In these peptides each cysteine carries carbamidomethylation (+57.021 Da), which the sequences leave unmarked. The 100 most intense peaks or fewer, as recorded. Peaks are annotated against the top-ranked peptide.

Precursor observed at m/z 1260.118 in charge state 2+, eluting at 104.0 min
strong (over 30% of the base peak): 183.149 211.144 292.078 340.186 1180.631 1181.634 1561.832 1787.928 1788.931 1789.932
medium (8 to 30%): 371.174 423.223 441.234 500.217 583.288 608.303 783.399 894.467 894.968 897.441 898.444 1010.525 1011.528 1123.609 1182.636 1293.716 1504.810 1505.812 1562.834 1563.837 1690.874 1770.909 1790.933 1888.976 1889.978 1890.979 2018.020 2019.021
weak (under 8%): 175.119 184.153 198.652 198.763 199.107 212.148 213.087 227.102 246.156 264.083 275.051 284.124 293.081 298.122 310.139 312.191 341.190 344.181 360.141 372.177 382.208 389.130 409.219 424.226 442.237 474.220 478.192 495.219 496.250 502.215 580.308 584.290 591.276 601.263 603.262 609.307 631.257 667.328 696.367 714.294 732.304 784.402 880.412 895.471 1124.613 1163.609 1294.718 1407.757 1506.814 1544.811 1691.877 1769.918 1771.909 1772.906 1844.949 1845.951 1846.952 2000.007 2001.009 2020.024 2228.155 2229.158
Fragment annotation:
175.119	y1+
246.156	y2+
409.219	y3+
496.250	y4+
583.288	y5+
696.367	y6+
783.399	y7+
897.441	y8+
1010.525	y9+
1123.609	y10+
1180.631	y11+
1293.716	y12+
1407.757	y13+
1504.810	y14+
1561.832	y15+
1690.874	y16+
1787.928	y17+
894.467	y17++
1888.976	y18+
2018.020	y19+
2228.155	y21+
292.078	b2+
389.130	b3+
502.215	b4+
631.257	b5+
732.304	b6+
880.412	y8-NH3+
1163.609	y11-NH3+
1544.811	y15-NH3+
1769.918	y17-H2O+
1770.909	y17-NH3+
2000.007	y19-H2O+
714.294	b6-H2O+
264.083	a2+
474.220	a4+
603.262	a5+
183.149	internal PI-CO
199.107	internal TP
211.144	internal PI
227.102	internal PE
284.124	internal PEG
340.186	internal PIE
344.181	internal IET
371.174	internal CPI
382.208	internal GPNI
441.234	internal PIET
495.219	internal PEGPN
500.217	internal CPIE
608.303	internal PEGPNI
667.328	internal PIETPE
184.153	internal PI-CO M+1
212.148	internal PI M+1
293.081	b2+ M+1
341.190	internal PIE M+1
372.177	internal CPI M+1
442.237	internal PIET M+1
584.290	y5+ M+1
609.307	internal PEGPNI M+1
784.402	y7+ M+1
894.968	y17++ M+1
895.471	y17++ M+2
898.444	y8+ M+1
1011.528	y9+ M+1
1124.613	y10+ M+1
1181.634	y11+ M+1
1182.636	y11+ M+2
1294.718	y12+ M+1
1505.812	y14+ M+1
1506.814	y14+ M+2
1562.834	y15+ M+1
1563.837	y15+ M+2
1691.877	y16+ M+1
1771.909	y17-NH3+ M+1
1772.906	y17-NH3+ M+2
1788.931	y17+ M+1
1789.932	y17+ M+2
1790.933	y17+ M+3
1889.978	y18+ M+1
1890.979	y18+ M+2
2001.009	y19-H2O+ M+1
2019.021	y19+ M+1
2020.024	y19+ M+2
2229.158	y21+ M+1
Best match: MCPIETPEGPNIGLINSLSSYAR (likely) or MCPLETPEGPNIGLINSLSSYAR (unlikely)
The sequence fits with Ile and with Leu.

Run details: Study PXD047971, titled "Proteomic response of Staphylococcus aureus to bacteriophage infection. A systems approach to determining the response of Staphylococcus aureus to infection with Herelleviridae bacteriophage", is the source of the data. Taxon: Staphylococcus aureus. Experimental condition: strain: SA191REV (sequence type 239); material: cells; medium: LB. Proteins were cut into peptides with trypsin. MS/MS acquired on Q Exactive HF.